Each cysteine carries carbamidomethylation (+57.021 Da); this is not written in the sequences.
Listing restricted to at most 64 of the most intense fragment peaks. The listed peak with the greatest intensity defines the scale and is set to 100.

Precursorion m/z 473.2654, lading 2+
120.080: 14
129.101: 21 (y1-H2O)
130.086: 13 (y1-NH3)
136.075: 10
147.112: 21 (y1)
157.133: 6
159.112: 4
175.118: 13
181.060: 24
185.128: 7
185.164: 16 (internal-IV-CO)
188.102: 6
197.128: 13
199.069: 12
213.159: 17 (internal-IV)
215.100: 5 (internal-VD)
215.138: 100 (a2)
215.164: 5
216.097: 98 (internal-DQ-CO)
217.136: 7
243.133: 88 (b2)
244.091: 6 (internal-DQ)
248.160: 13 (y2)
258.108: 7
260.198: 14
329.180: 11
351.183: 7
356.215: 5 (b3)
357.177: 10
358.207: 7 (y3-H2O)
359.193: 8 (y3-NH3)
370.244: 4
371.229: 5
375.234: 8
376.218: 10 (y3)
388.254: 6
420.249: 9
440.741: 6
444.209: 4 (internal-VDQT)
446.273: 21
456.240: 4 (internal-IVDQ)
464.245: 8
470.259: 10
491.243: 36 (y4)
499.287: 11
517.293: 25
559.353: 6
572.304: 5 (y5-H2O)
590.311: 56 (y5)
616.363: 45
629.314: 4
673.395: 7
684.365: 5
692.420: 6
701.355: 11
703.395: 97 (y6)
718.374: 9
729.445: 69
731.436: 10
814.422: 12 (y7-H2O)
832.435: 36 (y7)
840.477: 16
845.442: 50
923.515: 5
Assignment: LEIVDQTK
Reliability: almost certain, 99%
Modifications: none; Theoretical neutral mass: 944.5179 Da; Error: -1.7 ppm; Bond coverage: 7 of 7; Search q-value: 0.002; Protein: Ribonucleoside-diphosphate reductase small chain (rnr-2, P42170); Location: 35-42; Species: Caenorhabditis elegans; Neutral mass: 944.516 Da; Residues the ladder does not order: none

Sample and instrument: The sample was obtained from Caenorhabditis elegans. The peptides come from proteins digested with trypsin. Tandem mass spectra were obtained on Orbitrap Exploris 480 by means of HCD fragmentation.